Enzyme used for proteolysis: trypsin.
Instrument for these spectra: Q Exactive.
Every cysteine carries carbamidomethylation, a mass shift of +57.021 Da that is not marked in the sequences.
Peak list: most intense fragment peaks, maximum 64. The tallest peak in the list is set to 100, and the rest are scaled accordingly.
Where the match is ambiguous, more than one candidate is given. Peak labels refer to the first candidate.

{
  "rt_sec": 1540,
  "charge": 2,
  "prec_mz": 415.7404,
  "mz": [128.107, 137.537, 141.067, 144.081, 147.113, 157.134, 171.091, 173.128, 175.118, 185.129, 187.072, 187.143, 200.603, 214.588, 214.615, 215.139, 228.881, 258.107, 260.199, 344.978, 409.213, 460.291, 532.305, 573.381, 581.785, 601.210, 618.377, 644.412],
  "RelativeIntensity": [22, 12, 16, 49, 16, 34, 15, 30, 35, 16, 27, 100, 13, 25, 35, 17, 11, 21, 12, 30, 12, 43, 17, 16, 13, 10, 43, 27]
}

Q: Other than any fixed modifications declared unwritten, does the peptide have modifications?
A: No, nothing to report.

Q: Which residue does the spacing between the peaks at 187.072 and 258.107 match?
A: The residue mass of alanine (A) is 71.037, which matches the gap of 71.035.

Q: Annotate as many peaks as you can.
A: y1 +R = 175.118 | y4 +TAI = 460.291 | y5 +L = 573.381 | y6 +A = 644.412 | b2 +AD = 187.072 | b3 +A = 258.107

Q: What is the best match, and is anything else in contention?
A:
1. ADALTAIR - very strong

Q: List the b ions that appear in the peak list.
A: b2 and b3.

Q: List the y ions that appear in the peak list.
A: y1, y4, y5 and y6.

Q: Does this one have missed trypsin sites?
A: Zero.